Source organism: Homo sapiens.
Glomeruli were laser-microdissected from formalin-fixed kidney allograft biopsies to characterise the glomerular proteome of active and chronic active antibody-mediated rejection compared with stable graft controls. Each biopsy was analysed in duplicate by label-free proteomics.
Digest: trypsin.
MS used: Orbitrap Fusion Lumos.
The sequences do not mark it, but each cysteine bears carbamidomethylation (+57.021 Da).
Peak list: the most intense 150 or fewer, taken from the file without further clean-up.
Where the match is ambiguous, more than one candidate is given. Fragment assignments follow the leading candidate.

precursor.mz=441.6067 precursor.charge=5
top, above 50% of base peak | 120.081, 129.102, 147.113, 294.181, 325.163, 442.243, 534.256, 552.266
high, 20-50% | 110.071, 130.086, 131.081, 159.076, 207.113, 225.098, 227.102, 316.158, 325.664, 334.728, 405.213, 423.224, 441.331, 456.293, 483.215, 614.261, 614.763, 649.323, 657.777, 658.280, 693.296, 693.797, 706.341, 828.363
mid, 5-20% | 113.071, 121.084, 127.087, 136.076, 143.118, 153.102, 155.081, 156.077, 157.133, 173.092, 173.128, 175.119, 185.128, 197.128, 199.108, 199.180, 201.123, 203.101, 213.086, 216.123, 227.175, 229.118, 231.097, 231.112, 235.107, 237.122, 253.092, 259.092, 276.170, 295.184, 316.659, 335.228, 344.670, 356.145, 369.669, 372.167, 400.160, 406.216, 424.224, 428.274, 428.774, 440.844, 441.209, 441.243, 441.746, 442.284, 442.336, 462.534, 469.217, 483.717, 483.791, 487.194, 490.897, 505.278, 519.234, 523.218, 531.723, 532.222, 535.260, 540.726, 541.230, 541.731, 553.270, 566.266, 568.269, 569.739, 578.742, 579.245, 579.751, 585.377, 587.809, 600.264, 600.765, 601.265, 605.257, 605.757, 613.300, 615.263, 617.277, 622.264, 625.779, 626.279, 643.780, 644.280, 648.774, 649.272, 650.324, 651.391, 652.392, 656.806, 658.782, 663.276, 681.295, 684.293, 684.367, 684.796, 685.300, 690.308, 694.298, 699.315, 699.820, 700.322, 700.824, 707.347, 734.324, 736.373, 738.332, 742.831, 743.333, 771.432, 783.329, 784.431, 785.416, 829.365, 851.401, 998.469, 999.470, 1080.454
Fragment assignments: 147.113 = y(1) +K, 294.181 = y(2) +F, 423.224 = y(3) +E, 552.266 = y(4) +E, 649.323 = y(5) +P, 325.163 = y(5)++, 706.341 = y(6) +G, 159.076 = b(2) +AS, 657.777 = b(12)++, 693.296 = b(13)++ +A, 462.534 = b(13)+++, 519.234 = b(15)+++ +LG, 129.102 = y(1)-H2O, 130.086 = y(1)-NH3, 276.170 = y(2)-H2O, 405.213 = y(3)-H2O, 534.256 = y(4)-H2O, 316.158 = y(5)-H2O++, 344.670 = y(6)-H2O++, 523.218 = b(9)-H2O++, 648.774 = b(12)-H2O++, 684.293 = b(13)-H2O++, 131.081 = a(2), 127.087 = int(GP-CO), 155.081 = int(GP), 157.133 = int(AL-CO), 185.128 = int(AL), 199.108 = int(PE-CO), 207.113 = int(SF-CO), 225.098 = int(N(+0.98)H-CO), 227.102 = int(PE), 231.097 = int(EE-CO), 235.107 = int(SF), 253.092 = int(N(+0.98)H), 259.092 = int(EE), 356.145 = int(PEE), 400.160 = int(FN(+0.98)H), 487.194 = int(SFN(+0.98)H), 110.071 = H immonium, 120.081 = F immonium, 121.084 = F immonium isotope, 295.184 = y(2) isotope, 316.659 = y(5)-H2O++ isotope, 325.664 = y(5)++ isotope, 406.216 = y(3)-H2O isotope, 424.224 = y(3) isotope, 535.260 = y(4)-H2O isotope, 553.270 = y(4) isotope, 649.272 = b(12)-H2O++ isotope, 650.324 = y(5) isotope, 658.280 = b(12)++ isotope, 658.782 = b(12)++ 2nd isotope, 684.796 = b(13)-H2O++ isotope, 685.300 = b(13)-H2O++ 2nd isotope, 693.797 = b(13)++ isotope, 694.298 = b(13)++ 2nd isotope, 707.347 = y(6) isotope
What it could be:
1. ASFN(+0.98)HFDKDHGGALGPEEFK (probable)
Modifications: deamidation on N4; Theoretical neutral mass: 2202.9970 Da; Share of listed intensity explained: 57%; Bond coverage: 9 of 19; Protein's organism: Homo sapiens; Order taken from the database: A1-S2, F3-G12